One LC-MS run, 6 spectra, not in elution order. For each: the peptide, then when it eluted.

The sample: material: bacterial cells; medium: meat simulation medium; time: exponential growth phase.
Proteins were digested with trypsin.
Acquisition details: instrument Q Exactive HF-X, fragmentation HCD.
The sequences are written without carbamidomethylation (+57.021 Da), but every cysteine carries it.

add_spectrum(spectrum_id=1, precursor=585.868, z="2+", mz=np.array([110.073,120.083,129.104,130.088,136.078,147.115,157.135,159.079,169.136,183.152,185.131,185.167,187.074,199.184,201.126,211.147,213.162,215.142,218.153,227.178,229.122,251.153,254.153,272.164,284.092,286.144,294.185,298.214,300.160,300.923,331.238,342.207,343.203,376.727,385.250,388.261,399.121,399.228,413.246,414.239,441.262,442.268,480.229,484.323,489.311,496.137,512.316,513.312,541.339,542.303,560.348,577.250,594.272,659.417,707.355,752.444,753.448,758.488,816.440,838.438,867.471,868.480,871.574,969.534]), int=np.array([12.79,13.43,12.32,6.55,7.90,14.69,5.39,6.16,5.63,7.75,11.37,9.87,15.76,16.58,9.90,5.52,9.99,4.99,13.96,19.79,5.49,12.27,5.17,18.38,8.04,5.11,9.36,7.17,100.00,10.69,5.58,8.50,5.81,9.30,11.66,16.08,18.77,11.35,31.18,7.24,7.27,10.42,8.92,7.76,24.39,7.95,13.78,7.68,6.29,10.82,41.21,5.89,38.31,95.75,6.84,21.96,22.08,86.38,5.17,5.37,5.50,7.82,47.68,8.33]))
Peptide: ADILVVATGLAK (very strong)
Peak labels: y1 147.115; y2 218.153; y3 331.238; y4 388.261; y5 489.311; y6 560.348; y7 659.417; y8 758.488; y9 871.574; b2 187.074; b3 300.160; b4 413.246; b5 512.316; y1-H2O 129.104; y1-NH3 130.088; y2-NH3 201.126; y10-NH3^2+ 484.323; y11-H2O^2+ 541.339; a2 159.079; a3 272.164; a4 385.250; internal-LA-CO 157.135; internal-LA 185.131; internal-LV-CO 185.167; internal-IL-CO 199.184; internal-LV 213.162; internal-IL 227.178; internal-DI 229.122; internal-DIL 342.207; internal-ATGL 343.203
tR = 55.7 min

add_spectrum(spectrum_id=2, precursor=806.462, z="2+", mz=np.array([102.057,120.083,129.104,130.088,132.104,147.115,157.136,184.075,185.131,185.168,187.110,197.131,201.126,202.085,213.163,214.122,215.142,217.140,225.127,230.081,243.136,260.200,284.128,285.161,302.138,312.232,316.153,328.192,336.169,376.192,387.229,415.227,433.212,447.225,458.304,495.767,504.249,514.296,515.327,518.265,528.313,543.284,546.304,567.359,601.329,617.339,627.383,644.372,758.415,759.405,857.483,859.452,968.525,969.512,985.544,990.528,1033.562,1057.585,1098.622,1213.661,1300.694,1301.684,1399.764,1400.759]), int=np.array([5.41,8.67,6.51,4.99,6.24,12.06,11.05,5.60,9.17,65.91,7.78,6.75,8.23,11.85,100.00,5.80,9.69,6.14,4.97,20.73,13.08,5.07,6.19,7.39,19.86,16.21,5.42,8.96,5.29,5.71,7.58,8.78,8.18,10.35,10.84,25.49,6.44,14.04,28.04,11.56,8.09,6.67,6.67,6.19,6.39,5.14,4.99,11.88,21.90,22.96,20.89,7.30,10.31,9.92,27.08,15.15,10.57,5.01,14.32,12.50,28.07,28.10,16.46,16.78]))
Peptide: LVVSDIQVNEGPTLK (very strong)
Peak labels: y1 147.115; y2 260.200; y4 458.304; y5 515.327; y6 644.372; y7 758.415; y8 857.483; y9 985.544; y10 1098.622; y11 1213.661; y12 1300.694; y13 1399.764; b2 213.163; b3 312.232; b5 514.296; b6 627.383; y1-H2O 129.104; y1-NH3 130.088; y9-NH3 968.525; a2 185.168; internal-VS 187.110; internal-TL-H2O 197.131; internal-VN 214.122; internal-TL 215.142; internal-EGP 284.128; internal-VSD 302.138; internal-SDI 316.153; internal-VSDI 415.227; imm. E 102.057; y13 isotope 1400.759
tR = 51.1 min

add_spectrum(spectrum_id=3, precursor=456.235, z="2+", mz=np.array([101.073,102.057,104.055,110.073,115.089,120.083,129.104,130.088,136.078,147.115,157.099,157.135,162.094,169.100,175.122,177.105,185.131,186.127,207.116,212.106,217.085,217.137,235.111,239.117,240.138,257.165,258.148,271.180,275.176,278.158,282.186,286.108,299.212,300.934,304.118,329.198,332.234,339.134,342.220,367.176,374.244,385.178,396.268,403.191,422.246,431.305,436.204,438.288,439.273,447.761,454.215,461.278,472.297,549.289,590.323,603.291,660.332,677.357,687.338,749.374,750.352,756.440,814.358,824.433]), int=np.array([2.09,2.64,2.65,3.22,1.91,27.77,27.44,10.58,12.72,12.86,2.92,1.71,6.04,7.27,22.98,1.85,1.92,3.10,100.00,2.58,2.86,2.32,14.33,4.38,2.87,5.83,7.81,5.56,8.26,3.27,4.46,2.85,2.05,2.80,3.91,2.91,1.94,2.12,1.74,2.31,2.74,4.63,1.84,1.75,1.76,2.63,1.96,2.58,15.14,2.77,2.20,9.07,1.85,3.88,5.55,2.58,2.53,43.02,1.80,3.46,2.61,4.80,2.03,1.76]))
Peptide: SFSESVQK (very strong)
Peak labels: y1 147.115; y2 275.176; y3 374.244; y4 461.278; y5 590.323; y6 677.357; y7 824.433; b2 235.111; y1-H2O 129.104; y1-NH3 130.088; y2-H2O 257.165; y2-NH3 258.148; y6-NH3 660.332; a2 207.116; internal-SE 217.085; internal-SES-H2O 286.108; internal-SES 304.118; internal-SESV 403.191; imm. Q 101.073; imm. E 102.057; imm. F 120.083
tR = 28.0 min

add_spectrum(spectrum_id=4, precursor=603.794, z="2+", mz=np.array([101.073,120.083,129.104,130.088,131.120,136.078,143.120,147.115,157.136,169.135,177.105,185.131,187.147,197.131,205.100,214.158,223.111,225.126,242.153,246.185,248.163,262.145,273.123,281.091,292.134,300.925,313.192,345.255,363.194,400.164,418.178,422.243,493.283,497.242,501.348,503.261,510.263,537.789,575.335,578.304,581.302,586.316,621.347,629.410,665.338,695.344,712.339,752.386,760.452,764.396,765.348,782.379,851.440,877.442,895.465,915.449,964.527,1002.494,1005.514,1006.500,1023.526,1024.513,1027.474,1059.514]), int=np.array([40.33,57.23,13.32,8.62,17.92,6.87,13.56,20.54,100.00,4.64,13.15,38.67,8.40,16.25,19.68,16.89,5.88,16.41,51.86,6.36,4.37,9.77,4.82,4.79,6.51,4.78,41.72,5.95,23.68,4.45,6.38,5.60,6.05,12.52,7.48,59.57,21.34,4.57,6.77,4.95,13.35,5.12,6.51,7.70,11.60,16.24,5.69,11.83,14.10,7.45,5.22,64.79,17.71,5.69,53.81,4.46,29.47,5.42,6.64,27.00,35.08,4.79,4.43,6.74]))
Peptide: FGSYMQAFQK (very strong)
Peak labels: y1 147.115; y3 422.243; y4 493.283; y5 621.347; y6 752.386; y7 915.449; y8 1002.494; y9 1059.514; b2 205.100; b3 292.134; y1-H2O 129.104; y1-NH3 130.088; a2 177.105; imm. Q 101.073; imm. F 120.083; imm. Y 136.078
Looks chimeric with: AIQLSNAFTDK (2+, m/z 604.33): b2 185.131; y2 262.145; b3 313.192; y3 363.194; y4 510.263; y5 581.302; y6 695.344; y7 782.379; y8 895.465; y9 1023.526
tR = 45.8 min

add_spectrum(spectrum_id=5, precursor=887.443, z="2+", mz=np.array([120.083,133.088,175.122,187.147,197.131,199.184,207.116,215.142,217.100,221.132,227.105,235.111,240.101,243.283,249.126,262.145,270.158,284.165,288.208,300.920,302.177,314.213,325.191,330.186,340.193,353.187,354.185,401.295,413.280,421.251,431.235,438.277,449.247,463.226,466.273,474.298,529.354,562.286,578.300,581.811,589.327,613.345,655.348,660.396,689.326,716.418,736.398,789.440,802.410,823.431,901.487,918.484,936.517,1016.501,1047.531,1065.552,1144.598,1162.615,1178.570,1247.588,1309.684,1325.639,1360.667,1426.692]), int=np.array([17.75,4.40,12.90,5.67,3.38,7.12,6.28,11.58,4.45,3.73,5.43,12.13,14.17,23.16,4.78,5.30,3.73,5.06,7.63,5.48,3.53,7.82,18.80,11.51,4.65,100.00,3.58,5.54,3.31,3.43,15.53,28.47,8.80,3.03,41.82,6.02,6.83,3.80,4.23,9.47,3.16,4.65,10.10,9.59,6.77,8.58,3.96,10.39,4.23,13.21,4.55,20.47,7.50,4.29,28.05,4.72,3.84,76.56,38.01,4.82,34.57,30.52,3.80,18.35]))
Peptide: FSLTFMEEEMQLIR (very strong)
Peak labels: y1 175.122; y2 288.208; y3 401.295; y4 529.354; y5 660.396; y6 789.440; y7 918.484; y8 1047.531; y9 1178.570; y10 1325.639; y11 1426.692; b2 235.111; b4 449.247; b2-H2O 217.100; b3-H2O 330.186; b4-H2O 431.235; b5-H2O 578.300; a2 207.116; a4 421.251; internal-SLT-H2O 284.165; internal-SLT 302.177; imm. F 120.083
tR = 65.7 min

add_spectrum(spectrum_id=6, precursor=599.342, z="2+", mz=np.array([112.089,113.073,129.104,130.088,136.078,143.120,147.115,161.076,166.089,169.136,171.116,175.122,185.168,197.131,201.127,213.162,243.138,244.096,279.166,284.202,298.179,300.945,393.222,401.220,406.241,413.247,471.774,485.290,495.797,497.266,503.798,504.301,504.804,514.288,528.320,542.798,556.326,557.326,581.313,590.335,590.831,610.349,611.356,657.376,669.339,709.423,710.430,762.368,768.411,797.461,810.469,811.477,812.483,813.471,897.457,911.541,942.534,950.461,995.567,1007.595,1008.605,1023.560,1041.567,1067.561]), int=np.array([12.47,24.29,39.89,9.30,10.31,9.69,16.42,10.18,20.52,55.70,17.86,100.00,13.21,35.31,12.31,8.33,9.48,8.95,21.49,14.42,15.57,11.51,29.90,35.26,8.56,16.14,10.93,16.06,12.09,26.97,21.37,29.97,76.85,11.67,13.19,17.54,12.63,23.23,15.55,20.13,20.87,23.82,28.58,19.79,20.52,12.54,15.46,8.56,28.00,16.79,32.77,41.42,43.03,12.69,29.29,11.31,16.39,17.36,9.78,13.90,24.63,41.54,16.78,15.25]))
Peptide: LGIEVERPER (very strong)
Peak labels: y1 175.122; y3 401.220; y4 557.326; y6^2+ 393.222; y8^2+ 514.288; y9^2+ 542.798; b2 171.116; b3 284.202; b4 413.247; b7 797.461; b9 1023.560; y5-NH3 669.339; y6-NH3 768.411; y7-NH3 897.457; y9-NH3 1067.561; a2 143.120; a9 995.567; precursor-H2O^2+ 590.335; precursor-NH3^2+ 590.831; imm. R-NH3 112.089
Looks chimeric with: GMPVTVIGHQR (2+, m/z 597.83): y4 497.266; y5 610.349; y6 709.423; y7 810.469
tR = 36.3 min